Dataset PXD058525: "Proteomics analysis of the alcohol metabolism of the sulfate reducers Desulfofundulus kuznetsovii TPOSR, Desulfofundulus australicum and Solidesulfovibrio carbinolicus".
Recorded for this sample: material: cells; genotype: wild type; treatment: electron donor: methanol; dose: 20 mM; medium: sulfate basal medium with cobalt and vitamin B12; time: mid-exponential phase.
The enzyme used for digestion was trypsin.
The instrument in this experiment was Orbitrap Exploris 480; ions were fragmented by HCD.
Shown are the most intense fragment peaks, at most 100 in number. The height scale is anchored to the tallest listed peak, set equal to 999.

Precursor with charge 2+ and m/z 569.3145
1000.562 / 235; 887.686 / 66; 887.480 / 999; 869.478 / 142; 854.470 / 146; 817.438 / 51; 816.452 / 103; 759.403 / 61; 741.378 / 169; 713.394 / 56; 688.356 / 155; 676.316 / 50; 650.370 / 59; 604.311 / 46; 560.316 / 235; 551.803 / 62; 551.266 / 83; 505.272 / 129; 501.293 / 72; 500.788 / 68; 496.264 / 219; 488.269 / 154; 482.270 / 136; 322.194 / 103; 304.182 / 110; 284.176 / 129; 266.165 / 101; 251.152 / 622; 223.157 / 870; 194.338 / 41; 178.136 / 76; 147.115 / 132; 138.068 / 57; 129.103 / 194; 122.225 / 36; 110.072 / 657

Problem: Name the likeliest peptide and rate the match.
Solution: HIAKAEGFHK (very high)

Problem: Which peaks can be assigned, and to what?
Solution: imm(H) = 110.072; y1-H2O = 129.103; y1 = 147.115; a2 = 223.157; b2 = 251.152; y2-H2O = 266.165; y2 = 284.176; b3-H2O = 304.182; b3 = 322.194; y4 = 488.269; b9^2 = 496.264; y9^2 = 500.788; y9^2+i = 501.293; precursor-H2O^2 = 560.316; b6 = 650.370; y6 = 688.356; y7 = 816.452; b8 = 854.470; y8-H2O = 869.478; y8 = 887.480; y9 = 1000.562

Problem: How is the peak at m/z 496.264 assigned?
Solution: m/z 496.264 is identified as b9^2, representing the first 9 residues (HIAKAEGFH), charge 2+.

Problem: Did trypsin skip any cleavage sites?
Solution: Cleavage was missed after K4, for a total of 1.

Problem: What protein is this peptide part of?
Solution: Rubrerythrin (C3Y92_16245, A0A4P6HN74, Solidesulfovibrio carbinolicus), residues 123 to 132.